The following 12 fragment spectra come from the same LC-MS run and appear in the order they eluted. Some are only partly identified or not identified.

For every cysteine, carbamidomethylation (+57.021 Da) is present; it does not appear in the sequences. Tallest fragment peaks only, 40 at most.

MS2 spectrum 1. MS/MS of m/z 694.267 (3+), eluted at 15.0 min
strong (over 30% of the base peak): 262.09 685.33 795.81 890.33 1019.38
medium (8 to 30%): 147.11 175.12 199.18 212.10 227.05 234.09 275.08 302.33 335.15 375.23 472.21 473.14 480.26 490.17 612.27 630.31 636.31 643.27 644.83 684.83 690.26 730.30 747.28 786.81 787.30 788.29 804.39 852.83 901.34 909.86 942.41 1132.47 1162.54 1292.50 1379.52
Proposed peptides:
1) TCNNPNSCLECSGNHCR isolated at M+1, probability 0.99
Calculated monoisotopic mass: 2078.7775 Da | Neutral mass: 2079.779 Da (M+1 peak)
Marked peaks: 175.12 = y1, 335.15 = y2, 472.21 = y3, 643.27 = y5, 730.30 = y6, 890.33 = y7, 1019.38 = y8, 1132.47 = y9, 1292.50 = y10, 1379.52 = y11, 690.26 = y11++, 747.28 = y12++, 795.81 = y13++, 852.83 = y14++, 909.86 = y15++, 262.09 = b2, 490.17 = b4, 788.29 = b7, 786.81 = y13-H2O++, 787.30 = y13-NH3++, 901.34 = y15-NH3++, 473.14 = b4-NH3, 234.09 = a2, 212.10 = internal NP, 275.08 = internal CN

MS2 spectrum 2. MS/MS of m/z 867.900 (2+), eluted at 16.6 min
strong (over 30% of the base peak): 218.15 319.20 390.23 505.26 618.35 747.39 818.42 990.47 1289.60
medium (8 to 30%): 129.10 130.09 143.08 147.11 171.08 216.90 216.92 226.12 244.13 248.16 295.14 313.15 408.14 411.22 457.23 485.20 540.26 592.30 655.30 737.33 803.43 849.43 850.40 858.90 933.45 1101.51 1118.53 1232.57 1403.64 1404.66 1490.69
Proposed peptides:
1) AATSNGNQGDAEIDATAK isolated at M+1, probability 0.99
Calculated monoisotopic mass: 1732.7864 Da | Neutral mass: 1733.785 Da (M+1 peak)
Marked peaks: 147.11 = y1, 218.15 = y2, 319.20 = y3, 390.23 = y4, 505.26 = y5, 618.35 = y6, 747.39 = y7, 818.42 = y8, 933.45 = y9, 990.47 = y10, 1118.53 = y11, 1232.57 = y12, 1289.60 = y13, 1403.64 = y14, 143.08 = b2, 244.13 = b3, 129.10 = y1-H2O, 130.09 = y1-NH3, 1101.51 = y11-NH3, 737.33 = y15-NH3++, 226.12 = b3-H2O, 313.15 = b4-H2O, 485.20 = b6-NH3

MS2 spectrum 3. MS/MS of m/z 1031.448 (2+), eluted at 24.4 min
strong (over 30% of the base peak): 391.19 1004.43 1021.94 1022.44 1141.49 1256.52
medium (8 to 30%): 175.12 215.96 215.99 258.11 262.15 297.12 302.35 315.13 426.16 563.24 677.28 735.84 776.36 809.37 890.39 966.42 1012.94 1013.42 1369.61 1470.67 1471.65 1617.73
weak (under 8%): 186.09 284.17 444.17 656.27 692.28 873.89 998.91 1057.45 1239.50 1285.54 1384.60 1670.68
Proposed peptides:
1) EGQEFTLDHNNVNGDESR isolated at M+1, probability 0.99
Calculated monoisotopic mass: 2059.8831 Da | Neutral mass: 2060.881 Da (M+1 peak)
Marked peaks: 175.12 = y1, 262.15 = y2, 391.19 = y3, 563.24 = y5, 677.28 = y6, 776.36 = y7, 890.39 = y8, 1004.43 = y9, 1141.49 = y10, 1256.52 = y11, 1369.61 = y12, 1470.67 = y13, 1617.73 = y14, 809.37 = y14++, 873.89 = y15++, 966.42 = y17++, 315.13 = b3, 444.17 = b4, 692.28 = b6, 1057.45 = b9, 1285.54 = b11, 1384.60 = b12, 1670.68 = b15, 1239.50 = y11-NH3, 297.12 = b3-H2O, 426.16 = b4-H2O, 1021.94 = p-H2O++, 1022.44 = p-NH3++, 186.09 = internal GQ, 258.11 = internal QE

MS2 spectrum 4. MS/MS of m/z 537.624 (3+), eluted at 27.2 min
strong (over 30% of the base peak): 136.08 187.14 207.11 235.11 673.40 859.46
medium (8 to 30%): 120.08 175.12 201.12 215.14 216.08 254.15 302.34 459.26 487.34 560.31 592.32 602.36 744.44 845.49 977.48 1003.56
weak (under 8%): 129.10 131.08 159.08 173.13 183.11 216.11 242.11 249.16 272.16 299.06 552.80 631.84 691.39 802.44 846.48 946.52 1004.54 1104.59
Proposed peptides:
1) AYLSATGTTAADAIRK isolated at M+1, probability 0.99
Calculated monoisotopic mass: 1608.8471 Da | Species: Giardia duodenalis | Neutral mass: 1609.850 Da (M+1 peak)
Marked peaks: 487.34 = y4, 602.36 = y5, 673.40 = y6, 744.44 = y7, 845.49 = y8, 946.52 = y9, 1003.56 = y10, 1104.59 = y11, 552.80 = y11++, 631.84 = y13++, 235.11 = b2, 129.10 = y1-H2O, 207.11 = a2, 131.08 = internal SA-CO, 159.08 = internal SA, 173.13 = internal LS-CO, 183.11 = internal LS-H2O, 201.12 = internal LS, 254.15 = internal LSA-H2O, 272.16 = internal LSA, 136.08 = Y immonium

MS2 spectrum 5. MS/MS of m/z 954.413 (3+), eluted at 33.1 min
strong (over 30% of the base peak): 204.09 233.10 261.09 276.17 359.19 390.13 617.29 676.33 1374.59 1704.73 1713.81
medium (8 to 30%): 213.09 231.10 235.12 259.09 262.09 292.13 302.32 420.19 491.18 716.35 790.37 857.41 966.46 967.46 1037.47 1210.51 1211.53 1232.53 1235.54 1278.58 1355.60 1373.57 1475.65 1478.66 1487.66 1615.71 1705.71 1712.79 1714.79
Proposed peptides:
1) MEETCYNAFPHTVTSYHNPGYPDK isolated at M+3, probability 0.65
2) MEETCYN[+0.9840]AFPHTVTSYHNPGYPDK isolated at M+2, probability 0.25
Neutral mass: 2860.217 Da (M+3 peak)
Marked peaks for the first candidate: 359.19 = y3, 676.33 = y6, 790.37 = y7, 1278.58 = y11, 1712.79 = y15, 261.09 = b2, 390.13 = b3, 491.18 = b4, 233.10 = a2

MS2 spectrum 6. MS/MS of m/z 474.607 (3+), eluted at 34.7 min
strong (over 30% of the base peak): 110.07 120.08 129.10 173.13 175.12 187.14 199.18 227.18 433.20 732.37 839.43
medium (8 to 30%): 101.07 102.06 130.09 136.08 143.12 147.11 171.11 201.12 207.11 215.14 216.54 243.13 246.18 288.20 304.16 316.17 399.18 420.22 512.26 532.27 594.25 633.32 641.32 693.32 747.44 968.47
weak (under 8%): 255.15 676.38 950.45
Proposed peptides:
1) LLLLEPTHEEVK isolated at M+1, probability 0.99
Calculated monoisotopic mass: 1419.7973 Da | Neutral mass: 1420.799 Da (M+1 peak)
Marked peaks: 147.11 = y1, 246.18 = y2, 839.43 = y7, 420.22 = y7++, 968.47 = y8, 227.18 = b2, 129.10 = y1-H2O, 130.09 = y1-NH3, 532.27 = y9-H2O++, 199.18 = a2, 594.25 = internal PTHEE, 693.32 = internal PTHEEV, 102.06 = E immonium, 110.07 = H immonium

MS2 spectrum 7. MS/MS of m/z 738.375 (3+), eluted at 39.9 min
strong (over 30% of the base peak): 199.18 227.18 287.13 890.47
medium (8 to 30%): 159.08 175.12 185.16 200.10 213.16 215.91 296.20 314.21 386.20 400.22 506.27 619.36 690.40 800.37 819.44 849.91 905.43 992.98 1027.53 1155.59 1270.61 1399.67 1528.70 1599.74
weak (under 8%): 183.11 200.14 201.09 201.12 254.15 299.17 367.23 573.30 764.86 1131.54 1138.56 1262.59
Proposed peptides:
1) ILSAQVAEEDQHAEALSMLR isolated at M+2, probability 0.99
Calculated monoisotopic mass: 2210.1001 Da | Neutral mass: 2212.103 Da (M+2 peak)
Marked peaks: 175.12 = y1, 506.27 = y4, 619.36 = y5, 690.40 = y6, 819.44 = y7, 890.47 = y8, 1027.53 = y9, 1155.59 = y10, 1270.61 = y11, 1399.67 = y12, 1528.70 = y13, 764.86 = y13++, 1599.74 = y14, 800.37 = y14++, 849.91 = y15++, 992.98 = y18++, 227.18 = b2, 314.21 = b3, 1138.56 = y10-NH3, 905.43 = y16-NH3++, 296.20 = b3-H2O, 367.23 = b4-H2O, 199.18 = a2, 159.08 = internal SA, 183.11 = internal LS-H2O, 200.10 = internal AQ, 201.09 = internal AE, 201.12 = internal LS, 287.13 = internal SAQ, 299.17 = internal AQV, 386.20 = internal SAQV, 400.22 = internal LSAQ

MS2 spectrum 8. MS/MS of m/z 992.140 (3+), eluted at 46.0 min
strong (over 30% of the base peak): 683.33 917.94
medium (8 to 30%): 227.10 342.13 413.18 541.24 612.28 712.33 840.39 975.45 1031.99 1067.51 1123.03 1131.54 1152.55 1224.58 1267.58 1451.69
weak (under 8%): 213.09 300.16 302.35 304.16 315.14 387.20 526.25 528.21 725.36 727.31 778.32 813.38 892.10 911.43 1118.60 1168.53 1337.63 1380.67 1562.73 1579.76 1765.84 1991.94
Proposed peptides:
1) ALDPEWQAIDPIENGRPCIDPGCPPR isolated at M+1, probability 0.90
Calculated monoisotopic mass: 2972.3909 Da | Neutral mass: 2973.398 Da (M+1 peak)
Marked peaks: 683.33 = y6, 1168.53 = y10, 917.94 = y16++, 975.45 = y17++, 1067.51 = y19++, 1131.54 = y20++, 1224.58 = y21++, 1337.63 = y23++, 1451.69 = y25++, 300.16 = b3, 526.25 = b5, 712.33 = b6, 840.39 = b7, 911.43 = b8, 1031.99 = b18++, 1123.03 = y20-NH3++, 213.09 = internal DP, 227.10 = internal PE, 315.14 = internal WQ, 342.13 = internal DPE, 413.18 = internal PEW, 528.21 = internal DPEW, 541.24 = internal PEWQ, 612.28 = internal PEWQA, 725.36 = internal PEWQAI

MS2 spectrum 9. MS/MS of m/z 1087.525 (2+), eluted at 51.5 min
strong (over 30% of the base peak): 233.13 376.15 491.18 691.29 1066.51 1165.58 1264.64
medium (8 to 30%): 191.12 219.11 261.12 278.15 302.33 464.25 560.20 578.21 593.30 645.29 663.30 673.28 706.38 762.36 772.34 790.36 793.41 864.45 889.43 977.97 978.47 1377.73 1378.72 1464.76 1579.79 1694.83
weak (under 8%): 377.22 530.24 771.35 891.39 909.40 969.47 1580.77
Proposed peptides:
1) FAPYDDSLVVSDASLESVMK isolated at M+1, probability 0.99
Calculated monoisotopic mass: 2172.0297 Da | Neutral mass: 2173.035 Da (M+1 peak)
Marked peaks: 278.15 = y2, 377.22 = y3, 464.25 = y4, 593.30 = y5, 706.38 = y6, 793.41 = y7, 864.45 = y8, 1066.51 = y10, 1165.58 = y11, 1264.64 = y12, 1377.73 = y13, 1464.76 = y14, 1579.79 = y15, 977.97 = y18++, 219.11 = b2, 909.40 = b8, 261.12 = y2-NH3, 891.39 = b8-H2O, 191.12 = a2, 376.15 = internal PYD, 491.18 = internal PYDD, 578.21 = internal PYDDS, 691.29 = internal PYDDSL, 978.47 = y18++ isotope

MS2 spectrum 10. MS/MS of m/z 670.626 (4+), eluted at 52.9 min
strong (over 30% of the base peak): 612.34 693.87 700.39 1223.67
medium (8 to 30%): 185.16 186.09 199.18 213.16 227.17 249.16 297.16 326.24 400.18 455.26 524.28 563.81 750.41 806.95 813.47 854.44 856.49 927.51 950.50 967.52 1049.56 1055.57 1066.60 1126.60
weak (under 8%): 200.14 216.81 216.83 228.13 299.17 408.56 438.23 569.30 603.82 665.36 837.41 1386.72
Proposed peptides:
1) ANLGVNLGDIVILYPAQNLPYHKR isolated at M+1, probability 0.99
Calculated monoisotopic mass: 2677.4704 Da | Neutral mass: 2678.475 Da (M+1 peak)
Marked peaks: 700.39 = y5, 813.47 = y6, 927.51 = y7, 1055.57 = y8, 1126.60 = y9, 563.81 = y9++, 1223.67 = y10, 612.34 = y10++, 408.56 = y10+++, 1386.72 = y11, 693.87 = y11++, 750.41 = y12++, 806.95 = y13++, 856.49 = y14++, 186.09 = b2, 299.17 = b3, 455.26 = b5, 569.30 = b6, 854.44 = b9, 967.52 = b10, 1066.60 = b11, 603.82 = y10-NH3++, 438.23 = b5-NH3, 665.36 = b7-NH3, 837.41 = b9-NH3, 950.50 = b10-NH3, 1049.56 = b11-NH3, 185.16 = internal IV-CO, 199.18 = internal IL-CO, 200.14 = internal NL-CO, 213.16 = internal IV, 227.17 = internal IL, 228.13 = internal NL, 297.16 = internal PAQ, 326.24 = internal IVI, 400.18 = internal NLGD, 524.28 = internal PAQNL

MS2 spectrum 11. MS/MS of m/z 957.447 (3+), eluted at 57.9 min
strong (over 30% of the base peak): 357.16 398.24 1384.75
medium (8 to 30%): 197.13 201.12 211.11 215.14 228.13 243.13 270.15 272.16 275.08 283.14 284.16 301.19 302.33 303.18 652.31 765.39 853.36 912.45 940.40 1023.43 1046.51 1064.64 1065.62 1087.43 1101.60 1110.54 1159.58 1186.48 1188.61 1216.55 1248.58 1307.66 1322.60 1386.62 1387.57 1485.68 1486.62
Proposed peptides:
1) LTCPTYGDLNHLVSLVM[+15.9949]SGCTSCLR, probability 0.90
Calculated monoisotopic mass: 2869.3231 Da | Neutral mass: 2869.319 Da
Marked peaks: 853.36 = y7, 940.40 = y8, 1087.43 = y9, 1186.48 = y10, 1386.62 = y12, 1485.68 = y13, 1248.58 = y22++, 215.14 = b2, 1023.43 = y9-CH4SO, 197.13 = b2-H2O, 357.16 = b3-H2O

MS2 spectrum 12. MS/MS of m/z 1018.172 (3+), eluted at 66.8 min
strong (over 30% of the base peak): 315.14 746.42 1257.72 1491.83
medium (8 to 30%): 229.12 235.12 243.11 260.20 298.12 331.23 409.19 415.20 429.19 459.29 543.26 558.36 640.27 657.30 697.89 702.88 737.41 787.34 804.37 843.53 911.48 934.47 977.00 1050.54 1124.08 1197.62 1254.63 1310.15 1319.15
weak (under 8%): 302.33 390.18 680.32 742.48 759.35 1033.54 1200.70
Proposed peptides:
1) DLWQNFFFMCGIPHGSGNVTAIVQALK isolated at M+2, probability 0.99
Calculated monoisotopic mass: 3049.4943 Da | Species: Giardia duodenalis | Neutral mass: 3051.494 Da (M+2 peak)
Marked peaks: 260.20 = y2, 331.23 = y3, 459.29 = y4, 558.36 = y5, 742.48 = y7, 843.53 = y8, 1200.70 = y12, 1257.72 = y13, 697.89 = y14++, 1491.83 = y15, 746.42 = y15++, 911.48 = y18++, 977.00 = y19++, 1050.54 = y20++, 1124.08 = y21++, 1197.62 = y22++, 1254.63 = y23++, 229.12 = b2, 415.20 = b3, 543.26 = b4, 657.30 = b5, 804.37 = b6, 737.41 = y15-H2O++, 1310.15 = y24-NH3++, 640.27 = b5-NH3, 787.34 = b6-NH3, 235.12 = internal PH, 243.11 = internal QN, 315.14 = internal WQ, 390.18 = internal QNF, 409.19 = internal NFF, 429.19 = internal WQN

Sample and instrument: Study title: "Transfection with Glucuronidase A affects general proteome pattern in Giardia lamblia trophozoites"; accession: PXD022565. Origin (species): Giardia duodenalis assemblage B. Sample details: strain: WBC6; material: trophozoites; genotype: wild type (untransfected); medium: modified TYI-S-33. Enzyme: trypsin. Fragment spectra were generated by HCD and measured on Q Exactive HF.